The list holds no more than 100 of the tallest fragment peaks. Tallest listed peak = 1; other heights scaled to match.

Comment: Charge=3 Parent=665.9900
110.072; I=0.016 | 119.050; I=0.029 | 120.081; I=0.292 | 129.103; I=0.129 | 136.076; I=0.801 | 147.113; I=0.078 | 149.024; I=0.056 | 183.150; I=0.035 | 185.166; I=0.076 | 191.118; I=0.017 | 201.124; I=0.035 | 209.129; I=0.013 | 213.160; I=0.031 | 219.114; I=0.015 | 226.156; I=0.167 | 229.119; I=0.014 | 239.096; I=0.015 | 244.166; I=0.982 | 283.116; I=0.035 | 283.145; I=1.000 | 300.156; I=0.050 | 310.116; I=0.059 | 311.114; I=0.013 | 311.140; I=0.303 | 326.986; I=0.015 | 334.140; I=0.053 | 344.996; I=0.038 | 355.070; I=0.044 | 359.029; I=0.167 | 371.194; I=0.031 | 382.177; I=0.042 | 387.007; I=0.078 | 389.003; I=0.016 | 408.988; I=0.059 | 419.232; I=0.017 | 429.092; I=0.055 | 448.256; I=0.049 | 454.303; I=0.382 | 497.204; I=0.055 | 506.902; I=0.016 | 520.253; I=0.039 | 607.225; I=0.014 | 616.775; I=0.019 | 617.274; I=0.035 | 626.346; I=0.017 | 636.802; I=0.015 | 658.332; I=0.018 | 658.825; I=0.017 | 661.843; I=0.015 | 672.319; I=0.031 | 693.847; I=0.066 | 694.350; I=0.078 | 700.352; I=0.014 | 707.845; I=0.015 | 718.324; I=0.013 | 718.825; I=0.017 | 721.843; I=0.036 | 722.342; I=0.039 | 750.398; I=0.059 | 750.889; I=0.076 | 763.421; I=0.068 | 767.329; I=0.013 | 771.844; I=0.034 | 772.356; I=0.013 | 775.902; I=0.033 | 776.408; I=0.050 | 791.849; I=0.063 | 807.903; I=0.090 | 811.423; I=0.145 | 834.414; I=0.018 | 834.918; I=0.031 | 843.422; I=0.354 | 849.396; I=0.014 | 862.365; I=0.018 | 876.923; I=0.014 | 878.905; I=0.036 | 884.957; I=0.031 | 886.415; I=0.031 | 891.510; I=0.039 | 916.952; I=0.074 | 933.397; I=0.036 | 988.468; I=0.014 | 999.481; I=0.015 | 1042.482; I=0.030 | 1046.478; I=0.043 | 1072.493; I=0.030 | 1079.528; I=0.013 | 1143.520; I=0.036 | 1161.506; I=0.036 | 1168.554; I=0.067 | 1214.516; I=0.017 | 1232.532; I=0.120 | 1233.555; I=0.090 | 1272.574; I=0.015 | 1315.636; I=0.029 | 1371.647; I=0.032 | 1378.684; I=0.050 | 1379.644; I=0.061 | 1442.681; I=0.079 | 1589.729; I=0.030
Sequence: YFADLAM(+15.99)NYKHGDPIPK (prob. 90%)
Modifications: oxidation on M7
Theoretical neutral mass: 1994.9560 Da
Precursor mass error: -3.9 ppm
Intensity explained: 74%
Organism: Homo sapiens
Precursor neutral mass: 1994.948 Da
Peaks accounted for:
| m/z | ion |
|---|---|
| 110.072 | Imm-H |
| 120.081 | Imm-F |
| 129.103 | y1-H2O |
| 136.076 | Imm-Y |
| 147.113 | y1 |
| 191.118 | int FA-CO |
| 201.124 | int DL-CO |
| 219.114 | int FA |
| 226.156 | y2-H2O |
| 229.119 | int DL |
| 244.166 | y2 |
| 283.145 | a2 |
| 300.156 | int ADL |
| 310.116 | int HGD |
| 311.140 | b2 |
| 334.140 | int FAD |
| 371.194 | int ADLA |
| 382.177 | b3 |
| 454.303 | y4 |
| 497.204 | b4 |
| 617.274 | b10(2+) |
| 626.346 | y6 |
| 658.332 | y11(2+) |
| 661.843 | y12-CH4SO(2+) |
| 693.847 | y12(2+) |
| 694.350 | y12(2+) iso1 |
| 750.398 | y13(2+) |
| 763.421 | y7 |
| 771.844 | b13(2+) |
| 775.902 | y14-CH4SO(2+) |
| 776.408 | y14-CH4SO(2+) iso1 |
| 807.903 | y14(2+) |
| 811.423 | y15-CH4SO(2+) |
| 834.414 | y15-H2O(2+) |
| 834.918 | y15-NH3(2+) |
| 843.422 | y15(2+) |
| 876.923 | b15(2+) |
| 884.957 | y16-CH4SO(2+) |
| 891.510 | y8 |
| 916.952 | y16(2+) |
| 1233.555 | b10 |
| 1315.636 | y11 |

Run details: Species: Homo sapiens. The protease used was trypsin. Peptide fragmentation: HCD.